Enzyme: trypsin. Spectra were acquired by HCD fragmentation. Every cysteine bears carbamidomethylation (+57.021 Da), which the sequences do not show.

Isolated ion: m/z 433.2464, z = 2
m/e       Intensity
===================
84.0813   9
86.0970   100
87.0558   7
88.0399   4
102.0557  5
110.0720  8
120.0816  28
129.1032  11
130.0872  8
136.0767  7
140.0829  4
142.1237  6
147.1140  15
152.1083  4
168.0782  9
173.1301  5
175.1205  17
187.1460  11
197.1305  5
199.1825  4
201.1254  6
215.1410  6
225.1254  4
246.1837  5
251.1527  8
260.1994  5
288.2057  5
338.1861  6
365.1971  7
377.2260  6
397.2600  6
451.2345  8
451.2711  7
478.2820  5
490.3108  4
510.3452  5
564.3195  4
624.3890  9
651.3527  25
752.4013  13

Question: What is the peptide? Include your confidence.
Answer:
1) LTSIFER (confident)

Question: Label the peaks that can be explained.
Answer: 86.0970 is imm L/I, 102.0557 is imm E, 120.0816 is imm F, 173.1301 is SI-CO internal, 175.1205 is y1, 187.1460 is a2, 197.1305 is b2-H2O, 201.1254 is SI internal, 215.1410 is b2, 451.2345 is y3, 564.3195 is y4, 651.3527 is y5, 752.4013 is y6

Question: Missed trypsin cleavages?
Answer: Zero.

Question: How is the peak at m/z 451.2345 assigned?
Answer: m/z 451.2345 is labelled y3, which refers to the last 3 residues (FER), charge 1+.

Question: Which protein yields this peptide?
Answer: 26S proteasome regulatory subunit RPN2 (RPN2, P32565), residues 133 to 139.